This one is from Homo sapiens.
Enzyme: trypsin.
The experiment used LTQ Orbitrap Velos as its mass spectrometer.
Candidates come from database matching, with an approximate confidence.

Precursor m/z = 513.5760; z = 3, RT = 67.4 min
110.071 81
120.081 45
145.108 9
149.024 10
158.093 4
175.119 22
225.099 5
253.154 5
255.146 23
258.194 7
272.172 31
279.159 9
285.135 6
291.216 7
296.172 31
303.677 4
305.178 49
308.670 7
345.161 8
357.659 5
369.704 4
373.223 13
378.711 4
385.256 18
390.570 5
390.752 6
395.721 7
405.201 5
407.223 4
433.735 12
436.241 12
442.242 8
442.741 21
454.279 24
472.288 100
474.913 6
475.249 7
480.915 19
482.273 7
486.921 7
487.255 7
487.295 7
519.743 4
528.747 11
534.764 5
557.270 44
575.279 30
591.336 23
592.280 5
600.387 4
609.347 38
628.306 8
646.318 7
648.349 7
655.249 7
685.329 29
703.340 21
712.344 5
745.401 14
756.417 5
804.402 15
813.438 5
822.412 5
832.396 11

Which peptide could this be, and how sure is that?
(itraq4)-LDS(ph)DAGFHSLPR
Confidence in the match: near certain
Could also be: none found

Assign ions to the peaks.
175.119 -> y1; 272.172 -> y2; 385.256 -> y3; 472.288 -> y4; 609.347 -> y5; 305.178 -> y5++; 756.417 -> y6; 378.711 -> y6++; 813.438 -> y7; 407.223 -> y7++; 442.741 -> y8++; 258.194 -> b1; 373.223 -> b2; 655.249 -> b4; 158.093 -> y1-NH3; 255.146 -> y2-NH3; 454.279 -> y4-H2O; 591.336 -> y5-H2O; 296.172 -> y5-H2O++; 369.704 -> y6-H2O++; 433.735 -> y8-H2O++; 534.764 -> y10-H3PO4++; 592.280 -> y11-H3PO4++; 442.242 -> b3-H3PO4; 557.270 -> b4-H3PO4; 628.306 -> b5-H3PO4; 685.329 -> b6-H3PO4; 832.396 -> b7-H3PO4; 528.747 -> b9-H3PO4++; 480.915 -> precursor-H3PO4+++; 225.099 -> int(HS); 285.135 -> int(FH); 110.071 -> immonium H; 120.081 -> immonium F; 145.108 -> whole tag

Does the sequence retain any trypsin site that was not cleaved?
No.

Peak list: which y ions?
y1, y2, y3, y4, y5, y6, y7 and y8.